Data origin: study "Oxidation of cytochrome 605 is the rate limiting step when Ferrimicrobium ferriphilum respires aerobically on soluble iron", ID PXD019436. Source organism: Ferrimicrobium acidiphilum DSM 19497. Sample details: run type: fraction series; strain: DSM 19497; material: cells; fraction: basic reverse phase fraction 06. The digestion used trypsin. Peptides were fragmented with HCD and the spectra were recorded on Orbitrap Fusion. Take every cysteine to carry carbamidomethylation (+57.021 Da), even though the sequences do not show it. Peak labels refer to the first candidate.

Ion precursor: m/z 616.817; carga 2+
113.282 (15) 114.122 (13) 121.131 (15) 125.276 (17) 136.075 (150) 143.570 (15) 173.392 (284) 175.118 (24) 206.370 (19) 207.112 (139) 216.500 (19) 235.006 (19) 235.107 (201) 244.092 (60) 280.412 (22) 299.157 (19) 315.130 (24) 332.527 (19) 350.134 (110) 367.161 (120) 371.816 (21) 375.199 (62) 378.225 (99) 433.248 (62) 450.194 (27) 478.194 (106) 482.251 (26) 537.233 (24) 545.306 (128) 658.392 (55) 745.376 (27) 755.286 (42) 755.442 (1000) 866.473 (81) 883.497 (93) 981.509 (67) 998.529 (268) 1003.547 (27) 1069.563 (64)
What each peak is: {"Y immonium": 136.075, "y1": 175.118, "a2": 207.112, "b2": 235.107, "internal DQ": 244.092, "internal ADQ": 315.130, "b3": 350.134, "y3": 375.199, "y7++": 378.225, "y8-H2O++": 433.248, "b4": 478.194, "y5": 545.306, "y6": 658.392, "y7": 755.442, "y8-NH3": 866.473, "y8": 883.497, "y9-NH3": 981.509, "y9": 998.529, "y10": 1069.563}
Top hit: YADQPLGLAER
Confidence: very strong, 99%
Molecular formula: C54H85N15O18; Bond coverage: 8 of 10; Precursor neutral mass: 1231.619 Da; Order not shown by the fragments: G7-L8, A9-E10